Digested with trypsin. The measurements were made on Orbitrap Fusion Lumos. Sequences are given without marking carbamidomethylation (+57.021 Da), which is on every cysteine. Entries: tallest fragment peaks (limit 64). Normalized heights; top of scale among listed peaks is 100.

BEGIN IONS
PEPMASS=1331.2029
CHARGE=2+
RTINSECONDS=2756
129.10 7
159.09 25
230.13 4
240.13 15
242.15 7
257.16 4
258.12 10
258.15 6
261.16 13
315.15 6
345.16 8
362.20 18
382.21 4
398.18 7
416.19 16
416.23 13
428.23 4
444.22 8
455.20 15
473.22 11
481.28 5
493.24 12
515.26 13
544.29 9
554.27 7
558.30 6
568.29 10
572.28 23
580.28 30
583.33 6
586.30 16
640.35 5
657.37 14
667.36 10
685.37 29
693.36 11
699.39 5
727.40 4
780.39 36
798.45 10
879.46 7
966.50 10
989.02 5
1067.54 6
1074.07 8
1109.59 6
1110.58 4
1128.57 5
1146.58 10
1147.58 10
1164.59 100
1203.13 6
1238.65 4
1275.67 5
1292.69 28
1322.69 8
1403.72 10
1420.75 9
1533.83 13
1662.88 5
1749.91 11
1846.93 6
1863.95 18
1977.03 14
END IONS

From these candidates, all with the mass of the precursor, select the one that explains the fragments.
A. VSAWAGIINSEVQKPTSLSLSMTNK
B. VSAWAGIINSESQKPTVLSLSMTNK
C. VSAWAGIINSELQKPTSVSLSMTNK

Candidate C: VSAWAGIINSELQKPTSVSLSMTNK. A count of matched b and y ions gives 21 for A, 21 for B and 27 for C.

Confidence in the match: 0.99
Peak annotations: y2 at 261.16, y3 at 362.20, y4 at 493.24, y5 at 580.28, y6 at 693.36, y7 at 780.39, y8 at 879.46, y9 at 966.50, y10 at 1067.54, y11 at 1164.59, y12 at 1292.69, y13 at 1420.75, y14 at 1533.83, y15 at 1662.88, y16 at 1749.91, y17 at 1863.95, y18 at 1977.03, y18²⁺ at 989.02, y20²⁺ at 1074.07, y21²⁺ at 1109.59, b3 at 258.15, b4 at 444.22, b5 at 515.26, b6 at 572.28, b7 at 685.37, b8 at 798.45, b11 at 1128.57, y1-H2O at 129.10, y11-H2O at 1146.58, y11-NH3 at 1147.58, y12-NH3 at 1275.67, y13-NH3 at 1403.72, y17-NH3 at 1846.93, b3-H2O at 240.13, b6-H2O at 554.27, b7-H2O at 667.36, a4 at 416.23, a6 at 544.29, a7 at 657.37, p-NH3²⁺ at 1322.69, internal AW-CO at 230.13, internal LQ at 242.15, internal QK at 257.16, internal AW at 258.12, internal WAG at 315.15, internal SAW at 345.16, internal SAWA at 416.19, internal WAGI at 428.23, immonium W at 159.09